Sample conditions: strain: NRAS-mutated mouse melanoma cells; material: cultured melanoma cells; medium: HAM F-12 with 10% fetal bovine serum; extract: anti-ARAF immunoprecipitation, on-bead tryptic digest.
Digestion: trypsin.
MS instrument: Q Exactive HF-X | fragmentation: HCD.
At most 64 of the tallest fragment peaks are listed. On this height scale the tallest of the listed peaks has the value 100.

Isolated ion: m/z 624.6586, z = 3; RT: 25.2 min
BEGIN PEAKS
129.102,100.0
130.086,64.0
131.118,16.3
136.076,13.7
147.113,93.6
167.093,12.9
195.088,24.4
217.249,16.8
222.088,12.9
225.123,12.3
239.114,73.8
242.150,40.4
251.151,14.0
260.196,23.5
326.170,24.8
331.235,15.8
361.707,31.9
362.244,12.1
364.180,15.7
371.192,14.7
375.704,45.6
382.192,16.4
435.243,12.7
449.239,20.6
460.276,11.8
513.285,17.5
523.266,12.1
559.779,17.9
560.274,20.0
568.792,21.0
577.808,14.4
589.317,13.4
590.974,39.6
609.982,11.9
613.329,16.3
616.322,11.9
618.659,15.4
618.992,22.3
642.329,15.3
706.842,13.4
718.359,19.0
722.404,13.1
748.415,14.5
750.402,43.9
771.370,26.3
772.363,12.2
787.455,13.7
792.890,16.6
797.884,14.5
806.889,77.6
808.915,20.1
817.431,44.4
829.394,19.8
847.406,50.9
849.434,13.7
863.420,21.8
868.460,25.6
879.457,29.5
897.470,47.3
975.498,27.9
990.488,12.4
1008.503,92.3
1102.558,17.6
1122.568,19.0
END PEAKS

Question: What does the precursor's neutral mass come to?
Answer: 1870.954 Da, from (m/z − 1.00728) × 3.

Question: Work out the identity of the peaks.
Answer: 147.113 (y1 +K), 260.196 (y2 +I), 331.235 (y3 +A), 460.276 (y4 +E), 589.317 (y5 +E), 718.359 (y6 +E), 847.406 (y7 +E), 975.498 (y8 +K), 1122.568 (y9 +F), 817.431 (y13++), 590.974 (y14+++ +H), 239.114 (b2 +TH), 326.170 (b5++ +QRQ), 750.402 (b6 +V), 375.704 (b6++), 897.470 (b7 +F), 449.239 (b7++), 513.285 (b8++ +K), 577.808 (b9++ +E), 642.329 (b10++ +E), 706.842 (b11++ +E), 771.370 (b12++ +E), 806.889 (b13++ +A), 129.102 (y1-H2O), 130.086 (y1-NH3), 829.394 (y7-H2O), 808.915 (y13-NH3++), 879.457 (b7-H2O), 797.884 (b13-H2O++), 722.404 (a6), 618.659 (parent-H2O+++), 618.992 (parent-H2O+++ iso1)

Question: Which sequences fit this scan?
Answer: THQRQVFKEEEEAIK (high, 99%)